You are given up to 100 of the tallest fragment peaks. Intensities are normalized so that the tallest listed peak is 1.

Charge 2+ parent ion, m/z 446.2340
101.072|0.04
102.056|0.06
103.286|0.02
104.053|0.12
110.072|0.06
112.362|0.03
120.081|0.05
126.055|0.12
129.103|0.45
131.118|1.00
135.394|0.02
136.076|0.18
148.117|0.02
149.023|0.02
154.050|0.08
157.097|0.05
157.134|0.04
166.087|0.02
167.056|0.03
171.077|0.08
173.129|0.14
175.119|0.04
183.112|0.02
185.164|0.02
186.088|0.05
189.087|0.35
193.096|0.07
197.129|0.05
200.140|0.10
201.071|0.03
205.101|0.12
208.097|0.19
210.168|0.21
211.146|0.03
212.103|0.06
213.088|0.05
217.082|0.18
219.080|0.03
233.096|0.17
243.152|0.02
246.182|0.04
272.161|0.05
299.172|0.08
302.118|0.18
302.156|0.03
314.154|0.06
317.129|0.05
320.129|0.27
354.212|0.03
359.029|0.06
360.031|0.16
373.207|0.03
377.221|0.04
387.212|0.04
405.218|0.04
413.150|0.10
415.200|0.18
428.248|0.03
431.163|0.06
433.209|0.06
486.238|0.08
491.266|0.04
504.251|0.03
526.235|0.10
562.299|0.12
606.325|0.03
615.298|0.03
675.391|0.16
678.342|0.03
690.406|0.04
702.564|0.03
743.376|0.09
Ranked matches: {"SEIANMVK": 0.99}
Error: +0.3 ppm | Share of listed intensity explained: 23% | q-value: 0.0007 | Taxon: Bacillus subtilis | Neutral mass: 890.453 Da | Residues the ladder does not order: S1-E2, V7-K8
Marked peaks: 129.10 [y_1-H2O] | 189.09 [a_2] | 217.08 [b_2] | 675.39 [y_6] | 562.30 [y_5] | 104.05 [imm. M] | 102.06 [imm. E] | 491.27 [y_4] | 246.18 [y_2] | 377.22 [y_3]

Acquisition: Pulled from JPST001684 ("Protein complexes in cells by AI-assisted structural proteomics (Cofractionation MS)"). Sampled organism(s): Bacillus subtilis subsp. subtilis str. 168. Conditions of this sample: strain: 168. Digested with trypsin. Mass spectrometer used: Q Exactive.